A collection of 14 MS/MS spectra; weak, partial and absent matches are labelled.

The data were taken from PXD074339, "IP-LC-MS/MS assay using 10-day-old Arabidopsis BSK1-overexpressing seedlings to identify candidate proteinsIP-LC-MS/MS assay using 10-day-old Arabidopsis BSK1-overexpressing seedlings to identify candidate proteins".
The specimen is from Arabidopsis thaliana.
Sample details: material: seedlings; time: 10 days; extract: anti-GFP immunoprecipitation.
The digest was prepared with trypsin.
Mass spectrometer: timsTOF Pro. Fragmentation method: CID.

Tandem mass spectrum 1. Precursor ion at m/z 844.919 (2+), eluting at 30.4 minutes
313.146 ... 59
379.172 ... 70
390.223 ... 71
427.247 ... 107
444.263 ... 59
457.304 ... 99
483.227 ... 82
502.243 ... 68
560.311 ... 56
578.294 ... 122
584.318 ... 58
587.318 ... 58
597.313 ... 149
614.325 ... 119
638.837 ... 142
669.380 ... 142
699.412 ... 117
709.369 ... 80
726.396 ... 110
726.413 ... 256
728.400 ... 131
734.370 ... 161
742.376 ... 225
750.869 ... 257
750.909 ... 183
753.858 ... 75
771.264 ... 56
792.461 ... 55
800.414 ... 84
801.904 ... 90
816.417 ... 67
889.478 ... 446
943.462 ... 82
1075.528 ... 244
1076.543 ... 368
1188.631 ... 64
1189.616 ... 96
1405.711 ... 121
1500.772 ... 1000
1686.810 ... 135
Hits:
1. STPQSIWYGPD(cam)RPK [30%]
2. STPQSIWYGPDRPK(cam) [10%]
3. another sequence or form [60%]
Peak assignments for the leading candidate: 669.380 -> y5 | 726.396 -> y6 | 889.478 -> y7 | 1075.528 -> y8 | 1188.631 -> y9 | 1500.772 -> y12 | 750.869 -> y12++ | 614.325 -> b6 | 800.414 -> b7 | 709.369 -> y6-NH3 | 742.376 -> y12-NH3++ | 483.227 -> b5-H2O

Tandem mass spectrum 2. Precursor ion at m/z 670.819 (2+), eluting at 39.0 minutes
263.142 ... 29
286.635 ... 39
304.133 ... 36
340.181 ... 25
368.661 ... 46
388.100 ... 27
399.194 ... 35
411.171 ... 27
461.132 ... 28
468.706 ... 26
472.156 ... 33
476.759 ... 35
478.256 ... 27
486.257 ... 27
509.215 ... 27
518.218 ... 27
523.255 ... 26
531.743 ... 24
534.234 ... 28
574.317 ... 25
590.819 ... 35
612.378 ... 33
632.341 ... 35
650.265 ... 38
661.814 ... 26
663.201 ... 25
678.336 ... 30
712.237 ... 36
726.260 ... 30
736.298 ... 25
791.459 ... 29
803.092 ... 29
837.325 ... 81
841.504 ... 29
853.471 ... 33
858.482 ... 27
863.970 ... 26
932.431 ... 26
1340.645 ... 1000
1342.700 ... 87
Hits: none found

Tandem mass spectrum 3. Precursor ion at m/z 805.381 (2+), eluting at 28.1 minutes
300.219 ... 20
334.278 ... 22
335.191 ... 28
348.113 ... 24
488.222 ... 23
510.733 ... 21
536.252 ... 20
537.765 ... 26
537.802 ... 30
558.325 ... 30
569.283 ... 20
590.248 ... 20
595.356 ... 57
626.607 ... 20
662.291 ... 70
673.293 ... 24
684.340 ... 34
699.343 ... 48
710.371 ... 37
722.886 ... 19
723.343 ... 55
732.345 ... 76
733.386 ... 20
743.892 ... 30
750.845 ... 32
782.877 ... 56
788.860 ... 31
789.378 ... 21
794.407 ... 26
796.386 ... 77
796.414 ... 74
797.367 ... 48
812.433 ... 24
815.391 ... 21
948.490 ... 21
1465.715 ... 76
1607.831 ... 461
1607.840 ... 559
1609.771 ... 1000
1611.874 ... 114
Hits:
1. (cam)-SPYQEHTDFLSTK [40%]
2. another sequence or form [60%]
Peak assignments: 335.191 -> y3 | 595.356 -> y5 | 710.371 -> y6 | 948.490 -> y8 | 1465.715 -> y12 | 662.291 -> b5 | 732.345 -> b12++ | 794.407 -> y7-NH3 | 673.293 -> b11-NH3++ | 723.343 -> b12-H2O++ | 796.386 -> precursor-H2O++ | 1609.771 -> precursor

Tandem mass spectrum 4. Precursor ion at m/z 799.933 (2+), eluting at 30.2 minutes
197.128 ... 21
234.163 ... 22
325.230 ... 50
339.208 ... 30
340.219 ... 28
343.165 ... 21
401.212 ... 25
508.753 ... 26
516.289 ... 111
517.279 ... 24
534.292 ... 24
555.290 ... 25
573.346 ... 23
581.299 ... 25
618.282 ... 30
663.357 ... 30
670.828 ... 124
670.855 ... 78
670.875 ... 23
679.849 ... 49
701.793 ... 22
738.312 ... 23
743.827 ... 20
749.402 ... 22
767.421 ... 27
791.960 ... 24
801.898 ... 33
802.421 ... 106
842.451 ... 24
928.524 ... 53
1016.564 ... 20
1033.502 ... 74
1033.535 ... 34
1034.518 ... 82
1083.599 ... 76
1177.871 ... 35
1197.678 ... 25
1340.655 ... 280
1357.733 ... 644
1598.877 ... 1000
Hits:
1. AAVPVKPSDAFPNASK [75%]
2. another sequence or form [25%]
Peak assignments: 516.289 -> y5 | 663.357 -> y6 | 1033.502 -> y10 | 1357.733 -> y13 | 339.208 -> b4 | 1083.599 -> b11 | 670.855 -> y13-NH3++ | 1598.877 -> precursor | 325.230 -> internal PVK

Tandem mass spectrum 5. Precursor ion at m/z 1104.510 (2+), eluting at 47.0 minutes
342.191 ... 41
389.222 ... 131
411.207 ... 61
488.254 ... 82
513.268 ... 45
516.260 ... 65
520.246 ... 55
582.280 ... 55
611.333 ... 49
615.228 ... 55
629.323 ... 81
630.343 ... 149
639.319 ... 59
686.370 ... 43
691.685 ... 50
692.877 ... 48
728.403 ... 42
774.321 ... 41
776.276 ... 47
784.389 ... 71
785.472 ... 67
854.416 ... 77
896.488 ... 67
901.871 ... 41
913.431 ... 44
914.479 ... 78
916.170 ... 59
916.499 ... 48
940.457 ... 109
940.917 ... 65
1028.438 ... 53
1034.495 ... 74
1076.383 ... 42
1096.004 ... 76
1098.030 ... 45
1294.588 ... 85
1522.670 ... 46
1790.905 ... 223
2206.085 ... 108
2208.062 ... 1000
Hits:
1. SLEWIGDINPNN(deam)GGTSYNQK [70%]
2. SLEWIGDIN(deam)PNNGGTSYNQK [10%]
3. SLEWIGDINPN(deam)NGGTSYNQK [10%]
Peak assignments for the leading candidate: 389.222 -> y3 | 639.319 -> y5 | 854.416 -> y8 | 1294.588 -> y12 | 516.260 -> b4 | 686.370 -> b6 | 914.479 -> b8 | 611.333 -> b5-H2O | 1096.004 -> precursor-NH3++ | 2208.062 -> precursor

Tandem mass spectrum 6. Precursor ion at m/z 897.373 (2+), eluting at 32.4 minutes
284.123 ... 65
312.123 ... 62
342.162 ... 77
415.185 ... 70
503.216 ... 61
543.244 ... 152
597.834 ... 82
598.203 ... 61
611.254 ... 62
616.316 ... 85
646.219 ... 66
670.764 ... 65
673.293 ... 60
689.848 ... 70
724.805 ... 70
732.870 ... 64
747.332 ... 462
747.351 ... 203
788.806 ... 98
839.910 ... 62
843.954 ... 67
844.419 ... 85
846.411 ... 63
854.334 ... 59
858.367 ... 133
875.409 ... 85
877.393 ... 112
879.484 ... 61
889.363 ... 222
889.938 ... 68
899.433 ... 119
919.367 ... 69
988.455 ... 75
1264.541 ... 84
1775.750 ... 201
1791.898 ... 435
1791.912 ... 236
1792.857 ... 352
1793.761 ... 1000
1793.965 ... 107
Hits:
1. EAENSDC(cam)LQGFQVC(cam)H [60%]
2. another sequence or form [40%]
Peak assignments: 543.244 -> y4 | 747.332 -> y6 | 988.455 -> y8 | 646.219 -> b6 | 858.367 -> y7-NH3 | 788.806 -> y13-NH3++ | 312.123 -> b3-H2O

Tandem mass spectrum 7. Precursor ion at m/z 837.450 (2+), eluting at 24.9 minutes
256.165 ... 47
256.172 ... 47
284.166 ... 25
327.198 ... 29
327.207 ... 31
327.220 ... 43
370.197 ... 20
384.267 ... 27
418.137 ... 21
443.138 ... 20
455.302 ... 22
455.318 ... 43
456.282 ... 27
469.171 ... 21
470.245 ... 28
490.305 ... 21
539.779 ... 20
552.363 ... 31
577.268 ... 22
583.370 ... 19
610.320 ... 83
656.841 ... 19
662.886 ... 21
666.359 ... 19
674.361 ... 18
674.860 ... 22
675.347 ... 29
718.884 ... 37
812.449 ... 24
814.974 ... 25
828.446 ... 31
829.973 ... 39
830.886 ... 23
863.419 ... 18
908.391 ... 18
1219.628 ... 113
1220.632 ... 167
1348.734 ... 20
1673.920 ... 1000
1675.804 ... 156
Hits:
1. AALAKPPTSQYVNASR [60%]
2. another sequence or form [40%]
Peak assignments: 1219.628 -> y11 | 610.320 -> y11++ | 674.361 -> y12++ | 256.165 -> b3 | 327.198 -> b4 | 455.302 -> b5 | 552.363 -> b6 | 828.446 -> precursor-H2O++ | 1673.920 -> precursor | 674.860 -> y12++ M+1 | 1220.632 -> y11 M+1

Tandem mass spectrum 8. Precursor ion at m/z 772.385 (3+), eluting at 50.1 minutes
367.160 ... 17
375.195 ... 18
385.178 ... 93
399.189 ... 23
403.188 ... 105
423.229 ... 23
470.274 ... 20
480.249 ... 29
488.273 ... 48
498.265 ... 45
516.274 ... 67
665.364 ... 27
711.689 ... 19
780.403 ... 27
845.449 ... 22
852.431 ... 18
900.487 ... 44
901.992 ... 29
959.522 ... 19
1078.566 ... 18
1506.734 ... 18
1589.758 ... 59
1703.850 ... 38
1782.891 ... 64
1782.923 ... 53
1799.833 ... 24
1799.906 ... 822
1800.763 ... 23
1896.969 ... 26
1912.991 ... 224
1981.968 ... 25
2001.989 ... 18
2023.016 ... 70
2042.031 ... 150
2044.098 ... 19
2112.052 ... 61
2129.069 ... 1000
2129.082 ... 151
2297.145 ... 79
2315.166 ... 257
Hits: no peptide assigned

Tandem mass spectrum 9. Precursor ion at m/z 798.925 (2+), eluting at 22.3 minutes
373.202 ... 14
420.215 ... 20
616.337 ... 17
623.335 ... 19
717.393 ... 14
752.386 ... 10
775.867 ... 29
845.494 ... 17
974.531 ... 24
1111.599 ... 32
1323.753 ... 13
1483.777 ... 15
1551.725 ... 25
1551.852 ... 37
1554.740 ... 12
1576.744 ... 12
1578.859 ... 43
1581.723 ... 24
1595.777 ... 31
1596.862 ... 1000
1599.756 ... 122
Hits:
1. LC(cam)VLHEKTPVSE(cam)K [30%]
2. LC(cam)VLHEKTPVSEK(cam) [5%]
3. another sequence or form [65%]
Peak assignments for the leading candidate: 420.215 -> y3 | 616.337 -> y5 | 717.393 -> y6 | 845.494 -> y7 | 974.531 -> y8 | 1111.599 -> y9 | 1323.753 -> y11 | 1483.777 -> y12 | 623.335 -> b5 | 752.386 -> b6 | 1596.862 -> precursor

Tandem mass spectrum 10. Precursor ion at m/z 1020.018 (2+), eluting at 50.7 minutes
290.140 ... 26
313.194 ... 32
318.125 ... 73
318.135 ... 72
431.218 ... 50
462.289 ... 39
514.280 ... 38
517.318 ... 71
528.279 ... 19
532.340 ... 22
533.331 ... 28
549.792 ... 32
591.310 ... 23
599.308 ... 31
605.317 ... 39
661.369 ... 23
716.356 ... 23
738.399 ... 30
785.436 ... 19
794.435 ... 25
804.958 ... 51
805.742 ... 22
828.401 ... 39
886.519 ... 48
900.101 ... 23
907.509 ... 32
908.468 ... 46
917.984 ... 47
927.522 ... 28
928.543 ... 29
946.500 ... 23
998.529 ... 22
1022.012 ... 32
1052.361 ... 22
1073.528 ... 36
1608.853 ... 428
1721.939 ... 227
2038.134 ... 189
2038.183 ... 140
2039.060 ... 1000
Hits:
1. STELPSTLDSTFVEAWKK [85%]
2. another sequence or form [15%]
Calculated mass: 2038.0259 Da
Matched intensity: 60%
Backbone bonds with an ion: 7 of 17
Peak assignments: 532.340 -> y4 | 661.369 -> y5 | 907.509 -> y7 | 1608.853 -> y14 | 1721.939 -> y15 | 318.125 -> b3 | 431.218 -> b4 | 528.279 -> b5 | 716.356 -> b7 | 290.140 -> a3 | 2039.060 -> precursor

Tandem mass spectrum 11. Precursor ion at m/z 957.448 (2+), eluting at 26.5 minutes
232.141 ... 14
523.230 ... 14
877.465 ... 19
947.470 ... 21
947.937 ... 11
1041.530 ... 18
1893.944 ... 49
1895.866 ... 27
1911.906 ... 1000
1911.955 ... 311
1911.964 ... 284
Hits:
1. NGGIDTEADYPYKAADGR picked at isotope +1 [50%]
2. N(deam)GGIDTEADYPYKAADGR [5%]
3. another sequence or form [45%]
Peak assignments for the leading candidate: 232.141 -> y2 | 877.465 -> y8 | 947.937 -> precursor-H2O++

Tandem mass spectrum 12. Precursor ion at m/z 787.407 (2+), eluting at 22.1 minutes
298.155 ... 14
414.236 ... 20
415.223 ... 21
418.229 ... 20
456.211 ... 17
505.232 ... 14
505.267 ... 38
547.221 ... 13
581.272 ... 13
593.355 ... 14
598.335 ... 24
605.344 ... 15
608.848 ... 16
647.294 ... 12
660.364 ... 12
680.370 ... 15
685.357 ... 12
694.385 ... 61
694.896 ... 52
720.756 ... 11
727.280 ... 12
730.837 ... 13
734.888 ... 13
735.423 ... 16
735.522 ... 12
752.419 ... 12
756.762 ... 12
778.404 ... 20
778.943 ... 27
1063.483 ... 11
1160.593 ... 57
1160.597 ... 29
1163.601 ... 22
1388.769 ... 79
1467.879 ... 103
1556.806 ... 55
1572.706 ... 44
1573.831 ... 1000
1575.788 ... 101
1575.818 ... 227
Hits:
1. ADVKPSGETAISVDGK [75%]
2. another sequence or form [25%]
Peak assignments: 418.229 -> y4 | 505.267 -> y5 | 1160.593 -> y12 | 694.385 -> y14++ | 414.236 -> b4 | 598.335 -> b6 | 778.404 -> precursor-H2O++ | 1573.831 -> precursor

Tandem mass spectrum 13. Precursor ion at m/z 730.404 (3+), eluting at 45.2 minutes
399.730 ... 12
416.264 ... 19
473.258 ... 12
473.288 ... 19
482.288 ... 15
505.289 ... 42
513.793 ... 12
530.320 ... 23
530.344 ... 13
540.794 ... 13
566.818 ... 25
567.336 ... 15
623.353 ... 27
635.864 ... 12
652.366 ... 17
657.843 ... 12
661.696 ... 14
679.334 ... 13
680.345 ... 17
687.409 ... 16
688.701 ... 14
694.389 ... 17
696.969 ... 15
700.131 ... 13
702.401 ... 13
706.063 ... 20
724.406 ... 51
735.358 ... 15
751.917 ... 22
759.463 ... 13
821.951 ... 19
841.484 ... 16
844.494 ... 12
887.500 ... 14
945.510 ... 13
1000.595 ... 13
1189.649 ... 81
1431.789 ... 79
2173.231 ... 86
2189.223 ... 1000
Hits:
1. RPYIPVDK(cam)YLEAGTLPTAK [25%]
2. RPYIPVD(cam)KYLEAGTLPTAK [10%]
3. another sequence or form [65%]
Peak assignments for the leading candidate: 416.264 -> y4 | 687.409 -> y7 | 887.500 -> y9 | 1000.595 -> y10 | 530.320 -> b4 | 841.484 -> b7 | 513.793 -> b8++ | 1189.649 -> b9 | 1431.789 -> b11 | 751.917 -> b12++ | 821.951 -> y15-NH3++ | 505.289 -> b8-NH3++ | 724.406 -> precursor-H2O+++ | 2189.223 -> precursor

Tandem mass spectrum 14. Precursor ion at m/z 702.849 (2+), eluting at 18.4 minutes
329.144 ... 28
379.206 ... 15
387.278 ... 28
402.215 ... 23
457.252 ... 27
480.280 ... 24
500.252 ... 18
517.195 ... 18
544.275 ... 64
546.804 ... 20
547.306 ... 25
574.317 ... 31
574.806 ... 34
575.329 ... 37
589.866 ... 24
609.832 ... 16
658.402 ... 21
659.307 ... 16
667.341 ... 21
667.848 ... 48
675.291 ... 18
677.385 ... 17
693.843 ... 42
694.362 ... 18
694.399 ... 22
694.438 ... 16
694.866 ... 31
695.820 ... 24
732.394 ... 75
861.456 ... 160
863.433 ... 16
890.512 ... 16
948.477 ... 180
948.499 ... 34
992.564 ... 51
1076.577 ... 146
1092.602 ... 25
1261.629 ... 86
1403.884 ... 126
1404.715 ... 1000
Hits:
1. AADAKSETEDIVR [99%]
Calculated mass: 1403.6892 Da
Matched intensity: 68%
Backbone bonds with an ion: 7 of 12
Peak assignments: 387.278 -> y3 | 732.394 -> y6 | 861.456 -> y7 | 948.477 -> y8 | 1076.577 -> y9 | 574.317 -> y10++ | 667.341 -> y12++ | 329.144 -> b4 | 457.252 -> b5 | 544.275 -> b6 | 693.843 -> precursor-H2O++ | 1404.715 -> precursor